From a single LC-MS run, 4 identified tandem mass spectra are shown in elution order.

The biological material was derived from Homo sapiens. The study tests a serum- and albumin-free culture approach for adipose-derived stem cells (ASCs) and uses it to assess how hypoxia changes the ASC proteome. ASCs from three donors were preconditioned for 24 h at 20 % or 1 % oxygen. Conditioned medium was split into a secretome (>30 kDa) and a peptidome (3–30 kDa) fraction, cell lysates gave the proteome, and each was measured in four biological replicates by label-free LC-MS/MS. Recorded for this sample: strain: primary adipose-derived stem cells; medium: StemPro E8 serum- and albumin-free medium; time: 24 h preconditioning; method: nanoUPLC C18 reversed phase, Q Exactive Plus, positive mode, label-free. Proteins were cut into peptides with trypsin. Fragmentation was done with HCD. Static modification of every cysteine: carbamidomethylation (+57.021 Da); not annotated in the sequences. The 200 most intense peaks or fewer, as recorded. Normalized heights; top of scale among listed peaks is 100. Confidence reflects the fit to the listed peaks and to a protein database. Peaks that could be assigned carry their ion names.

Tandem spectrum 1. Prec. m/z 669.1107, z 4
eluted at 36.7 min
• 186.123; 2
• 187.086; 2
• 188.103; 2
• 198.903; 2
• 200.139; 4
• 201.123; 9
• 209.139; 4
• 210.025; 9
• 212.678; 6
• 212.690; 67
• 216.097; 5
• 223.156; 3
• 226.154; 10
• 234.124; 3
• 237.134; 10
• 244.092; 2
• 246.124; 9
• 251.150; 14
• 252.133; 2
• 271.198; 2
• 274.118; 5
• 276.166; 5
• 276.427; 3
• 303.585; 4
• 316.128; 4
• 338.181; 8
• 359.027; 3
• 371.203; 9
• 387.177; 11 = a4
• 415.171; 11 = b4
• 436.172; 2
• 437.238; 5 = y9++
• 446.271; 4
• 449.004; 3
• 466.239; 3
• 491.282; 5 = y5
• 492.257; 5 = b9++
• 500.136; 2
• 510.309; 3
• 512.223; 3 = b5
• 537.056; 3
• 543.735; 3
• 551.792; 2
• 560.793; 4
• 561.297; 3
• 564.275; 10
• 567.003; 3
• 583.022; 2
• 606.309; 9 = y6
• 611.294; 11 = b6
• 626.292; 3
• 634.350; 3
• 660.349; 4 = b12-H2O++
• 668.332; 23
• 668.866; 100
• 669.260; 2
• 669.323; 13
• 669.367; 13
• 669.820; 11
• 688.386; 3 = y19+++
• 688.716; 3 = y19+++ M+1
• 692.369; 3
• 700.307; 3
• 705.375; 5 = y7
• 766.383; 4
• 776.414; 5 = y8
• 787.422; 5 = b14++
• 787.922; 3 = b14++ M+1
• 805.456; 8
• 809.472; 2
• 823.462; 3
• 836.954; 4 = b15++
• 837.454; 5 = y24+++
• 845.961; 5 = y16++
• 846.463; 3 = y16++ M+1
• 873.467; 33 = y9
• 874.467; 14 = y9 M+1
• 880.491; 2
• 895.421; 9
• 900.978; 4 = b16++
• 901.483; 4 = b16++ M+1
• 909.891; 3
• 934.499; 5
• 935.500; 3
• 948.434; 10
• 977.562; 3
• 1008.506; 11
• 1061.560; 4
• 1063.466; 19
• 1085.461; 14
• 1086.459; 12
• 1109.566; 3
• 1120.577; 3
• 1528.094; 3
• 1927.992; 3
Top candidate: YGGHPVPKFPTRVHVQPAVDTSGVK (confidence 99%)
PTMs: none
Formula: C122H189N35O33
Precursor mass error: -1.9 ppm
Protein match: Filamin-C (FLNC, Q14315)

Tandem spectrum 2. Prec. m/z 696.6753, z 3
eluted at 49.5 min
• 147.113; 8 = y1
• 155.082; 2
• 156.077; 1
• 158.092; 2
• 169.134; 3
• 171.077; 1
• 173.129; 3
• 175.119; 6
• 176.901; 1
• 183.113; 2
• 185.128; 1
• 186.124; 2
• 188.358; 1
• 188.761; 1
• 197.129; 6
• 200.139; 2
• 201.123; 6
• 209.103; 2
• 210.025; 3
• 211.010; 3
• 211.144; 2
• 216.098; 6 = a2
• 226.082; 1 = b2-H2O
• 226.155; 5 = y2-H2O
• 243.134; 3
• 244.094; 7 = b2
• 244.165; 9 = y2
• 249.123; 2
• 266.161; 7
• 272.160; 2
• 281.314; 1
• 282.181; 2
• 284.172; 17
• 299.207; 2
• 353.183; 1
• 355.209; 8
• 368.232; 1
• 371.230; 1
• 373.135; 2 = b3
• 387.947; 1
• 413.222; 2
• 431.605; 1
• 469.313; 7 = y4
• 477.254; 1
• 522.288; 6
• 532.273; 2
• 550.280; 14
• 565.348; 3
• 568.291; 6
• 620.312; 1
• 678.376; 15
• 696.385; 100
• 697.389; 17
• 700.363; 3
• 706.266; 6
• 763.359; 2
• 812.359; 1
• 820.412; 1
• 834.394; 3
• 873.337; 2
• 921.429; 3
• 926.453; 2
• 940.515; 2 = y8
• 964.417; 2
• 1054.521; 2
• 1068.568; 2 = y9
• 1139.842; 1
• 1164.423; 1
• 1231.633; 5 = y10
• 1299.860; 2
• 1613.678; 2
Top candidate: NEELEQ(deam)LYQDQEVPKPK (confidence 90%); else NEELEQLYQDQEVPKPK as its M+1 isotope (confidence 5%)
PTMs: deamidation on Q6
Formula: C91H142N22O34
Precursor mass error: -0.9 ppm
Protein match: Pyridoxine-5'-phosphate oxidase (PNPO, Q9NVS9)

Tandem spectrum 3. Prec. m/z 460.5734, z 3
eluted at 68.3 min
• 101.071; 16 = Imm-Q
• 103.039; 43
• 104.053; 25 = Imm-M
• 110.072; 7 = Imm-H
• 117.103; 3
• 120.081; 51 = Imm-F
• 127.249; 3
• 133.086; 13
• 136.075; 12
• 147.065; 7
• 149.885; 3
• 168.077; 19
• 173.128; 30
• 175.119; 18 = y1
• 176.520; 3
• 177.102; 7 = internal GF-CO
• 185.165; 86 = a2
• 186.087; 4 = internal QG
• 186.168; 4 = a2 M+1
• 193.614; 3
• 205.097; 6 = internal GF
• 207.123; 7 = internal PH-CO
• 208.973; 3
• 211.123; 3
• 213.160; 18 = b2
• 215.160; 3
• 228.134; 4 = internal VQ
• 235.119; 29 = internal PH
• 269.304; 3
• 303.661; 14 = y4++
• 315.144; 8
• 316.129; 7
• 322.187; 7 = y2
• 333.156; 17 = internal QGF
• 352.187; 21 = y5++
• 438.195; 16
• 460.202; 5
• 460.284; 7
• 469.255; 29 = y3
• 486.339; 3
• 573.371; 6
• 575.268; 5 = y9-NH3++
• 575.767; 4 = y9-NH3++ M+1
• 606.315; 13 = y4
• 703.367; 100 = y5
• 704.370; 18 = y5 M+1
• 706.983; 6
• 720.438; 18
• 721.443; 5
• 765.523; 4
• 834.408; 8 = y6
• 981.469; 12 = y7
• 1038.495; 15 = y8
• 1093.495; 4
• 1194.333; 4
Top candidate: LVQGFMPHFFR as its M+1 isotope (confidence 90%)
PTMs: none
Formula: C67H95N17O13S
Protein match: Plasminogen activator inhibitor 1 (SERPINE1, P05121)

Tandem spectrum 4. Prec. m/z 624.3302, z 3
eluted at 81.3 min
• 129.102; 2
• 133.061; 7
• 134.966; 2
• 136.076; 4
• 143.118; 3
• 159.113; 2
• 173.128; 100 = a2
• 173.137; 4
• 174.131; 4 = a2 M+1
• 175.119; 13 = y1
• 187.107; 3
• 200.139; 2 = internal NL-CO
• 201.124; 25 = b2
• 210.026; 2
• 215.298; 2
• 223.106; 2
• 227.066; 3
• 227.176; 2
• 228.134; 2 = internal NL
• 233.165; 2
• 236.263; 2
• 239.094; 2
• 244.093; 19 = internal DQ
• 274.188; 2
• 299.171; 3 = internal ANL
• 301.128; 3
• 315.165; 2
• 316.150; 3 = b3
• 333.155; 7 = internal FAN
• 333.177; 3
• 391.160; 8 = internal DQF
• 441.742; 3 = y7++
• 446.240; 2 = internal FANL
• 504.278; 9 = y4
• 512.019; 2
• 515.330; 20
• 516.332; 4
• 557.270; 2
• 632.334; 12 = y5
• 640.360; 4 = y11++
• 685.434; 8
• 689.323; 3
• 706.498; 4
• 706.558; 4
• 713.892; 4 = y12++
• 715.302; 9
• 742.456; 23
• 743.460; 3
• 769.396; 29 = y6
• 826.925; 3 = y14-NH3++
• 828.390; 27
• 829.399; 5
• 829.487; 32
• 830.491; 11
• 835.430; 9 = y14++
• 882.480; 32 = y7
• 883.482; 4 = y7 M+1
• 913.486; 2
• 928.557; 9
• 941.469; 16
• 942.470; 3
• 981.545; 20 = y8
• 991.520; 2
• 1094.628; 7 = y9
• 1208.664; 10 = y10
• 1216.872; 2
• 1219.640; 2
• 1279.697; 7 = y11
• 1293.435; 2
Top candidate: SIDQFANLVLHQTVER as its M+1 isotope (confidence 90%)
PTMs: none
Formula: C82H132N24O26
Protein match: U6 snRNA-associated Sm-like protein LSm1 (LSM1, O15116)